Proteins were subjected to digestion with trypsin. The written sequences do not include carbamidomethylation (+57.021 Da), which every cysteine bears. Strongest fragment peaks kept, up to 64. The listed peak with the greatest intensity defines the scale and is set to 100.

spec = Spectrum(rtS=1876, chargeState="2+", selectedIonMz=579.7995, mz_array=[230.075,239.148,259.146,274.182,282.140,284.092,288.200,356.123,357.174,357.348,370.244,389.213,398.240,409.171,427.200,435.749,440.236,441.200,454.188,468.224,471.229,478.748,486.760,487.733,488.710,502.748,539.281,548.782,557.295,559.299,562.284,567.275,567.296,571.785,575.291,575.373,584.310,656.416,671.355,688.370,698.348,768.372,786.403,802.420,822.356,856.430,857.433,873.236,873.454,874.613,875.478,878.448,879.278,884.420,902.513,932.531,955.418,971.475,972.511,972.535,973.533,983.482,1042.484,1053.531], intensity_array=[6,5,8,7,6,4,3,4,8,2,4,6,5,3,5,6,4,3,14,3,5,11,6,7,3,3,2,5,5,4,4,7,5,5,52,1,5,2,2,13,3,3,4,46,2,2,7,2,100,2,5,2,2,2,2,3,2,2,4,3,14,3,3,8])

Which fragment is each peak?
mz,ion
274.182,y(2)
357.174,b(4)
389.213,y(3)
398.240,int(VANI)
454.188,b(5)-NH3
471.229,b(5)
486.760,y(8) 2+
567.275,b(6)-NH3
575.291,y(4)
584.310,b(6)
671.355,y(5)-NH3
688.370,y(5)
802.420,y(6)
856.430,y(7)-NH3
873.454,y(7)
972.535,y(8)

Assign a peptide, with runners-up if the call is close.
#1 DAVANIWDVR [99%]